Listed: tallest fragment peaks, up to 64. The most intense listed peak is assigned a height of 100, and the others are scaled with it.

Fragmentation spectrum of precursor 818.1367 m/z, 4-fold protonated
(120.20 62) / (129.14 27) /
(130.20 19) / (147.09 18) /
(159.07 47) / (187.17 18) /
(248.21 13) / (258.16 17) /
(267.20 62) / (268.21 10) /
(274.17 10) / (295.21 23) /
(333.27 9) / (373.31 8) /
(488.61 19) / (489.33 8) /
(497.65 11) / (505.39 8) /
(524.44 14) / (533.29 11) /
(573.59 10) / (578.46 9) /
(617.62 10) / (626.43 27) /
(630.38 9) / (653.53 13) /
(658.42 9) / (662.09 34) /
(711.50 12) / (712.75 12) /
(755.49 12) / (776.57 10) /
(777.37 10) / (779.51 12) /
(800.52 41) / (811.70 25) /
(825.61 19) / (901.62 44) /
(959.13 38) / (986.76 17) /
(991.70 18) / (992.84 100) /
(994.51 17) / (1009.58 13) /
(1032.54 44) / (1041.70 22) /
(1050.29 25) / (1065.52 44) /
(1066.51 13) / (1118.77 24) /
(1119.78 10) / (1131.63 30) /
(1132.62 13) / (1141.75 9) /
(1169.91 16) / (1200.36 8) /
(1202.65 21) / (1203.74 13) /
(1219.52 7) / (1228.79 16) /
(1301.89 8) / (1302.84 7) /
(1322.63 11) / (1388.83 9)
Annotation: {"147.09": "y1", "248.21": "y2", "1009.58": "y8", "1050.29": "y18^2", "1118.77": "y19^2", "1200.36": "y20^2", "800.52": "y20^3", "1228.79": "y21^2", "901.62": "y23^3", "959.13": "y25^3", "992.84": "y26^3", "295.21": "b2", "129.14": "y1-H2O", "1219.52": "y21-H2O^2", "267.20": "a2", "120.20": "immonium F"}
Hits:
1. FFTGDVFGYHGYTFANLGEHEFVEEKTK [90%]
Explained intensity: 41%
Cleavages seen: 10 of 27
Taxon: Homo sapiens
Order not shown by the fragments: G4-D5, V6-F7, G11-H20, E21-K26

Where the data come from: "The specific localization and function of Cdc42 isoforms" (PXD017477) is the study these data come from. Source species: Homo sapiens. Recorded for this sample: strain: HEK; material: cell lysate; extract: GFP-Trap immunoprecipitation, on-bead trypsin/LysC digest; time: 2 days after transfection. The protein sample was treated with trypsin for digestion. These are HCD spectra acquired on Orbitrap Fusion. Fragment tolerance: 0.5 m/z.